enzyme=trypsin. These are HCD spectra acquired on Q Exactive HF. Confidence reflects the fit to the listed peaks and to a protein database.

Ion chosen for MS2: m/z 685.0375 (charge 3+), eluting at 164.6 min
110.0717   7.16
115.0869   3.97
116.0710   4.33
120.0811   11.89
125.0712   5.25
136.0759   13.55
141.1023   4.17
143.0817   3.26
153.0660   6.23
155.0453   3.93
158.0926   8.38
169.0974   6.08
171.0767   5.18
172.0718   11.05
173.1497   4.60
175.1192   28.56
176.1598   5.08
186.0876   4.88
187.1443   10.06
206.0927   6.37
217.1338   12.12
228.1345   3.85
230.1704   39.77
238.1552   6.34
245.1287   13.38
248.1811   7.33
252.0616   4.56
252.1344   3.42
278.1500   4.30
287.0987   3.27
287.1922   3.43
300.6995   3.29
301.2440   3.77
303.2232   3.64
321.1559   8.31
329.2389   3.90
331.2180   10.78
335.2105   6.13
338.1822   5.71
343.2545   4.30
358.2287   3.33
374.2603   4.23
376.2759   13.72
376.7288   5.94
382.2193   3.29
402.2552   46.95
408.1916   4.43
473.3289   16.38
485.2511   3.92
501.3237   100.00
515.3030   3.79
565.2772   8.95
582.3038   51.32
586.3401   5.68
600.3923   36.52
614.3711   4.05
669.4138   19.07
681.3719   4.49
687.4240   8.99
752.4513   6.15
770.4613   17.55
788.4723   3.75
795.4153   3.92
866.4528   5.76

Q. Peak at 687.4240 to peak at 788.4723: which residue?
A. Delta = 101.0483; match: threonine (T) (residue mass 101.0477).

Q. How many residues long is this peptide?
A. Length: 17 residues.

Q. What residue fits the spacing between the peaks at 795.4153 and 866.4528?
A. Subtraction gives 71.0375, which matches the residue mass of alanine (A) (71.0371).

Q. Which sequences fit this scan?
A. [+229.1629]-TAVVSTINGDANVPFYR
Estimated probability: 0.99

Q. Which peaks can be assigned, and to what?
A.
175.1192	y(1)
338.1822	y(2)
485.2511	y(3)
582.3038	y(4)
681.3719	y(5)
795.4153	y(6)
866.4528	y(7)
331.2180	b(1)
402.2552	b(2)
501.3237	b(3)
600.3923	b(4)
687.4240	b(5)
788.4723	b(6)
158.0926	y(1)-NH3
321.1559	y(2)-NH3
565.2772	y(4)-NH3
669.4138	b(5)-H2O
770.4613	b(6)-H2O
303.2232	a(1)
374.2603	a(2)
473.3289	a(3)
172.0718	internal-NG
186.0876	internal-AN
217.1338	internal-PF-CO
228.1345	internal-IN
245.1287	internal-PF
287.0987	internal-NGD
408.1916	internal-PFY
120.0811	imm(F)
136.0759	imm(Y)
230.1704	tag ion

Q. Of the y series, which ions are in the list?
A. y1, y2, y3, y4, y5, y6 and y7.

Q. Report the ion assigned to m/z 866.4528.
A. It is y(7) at m/z 866.4528: the last 7 residues (ANVPFYR), charge 1+.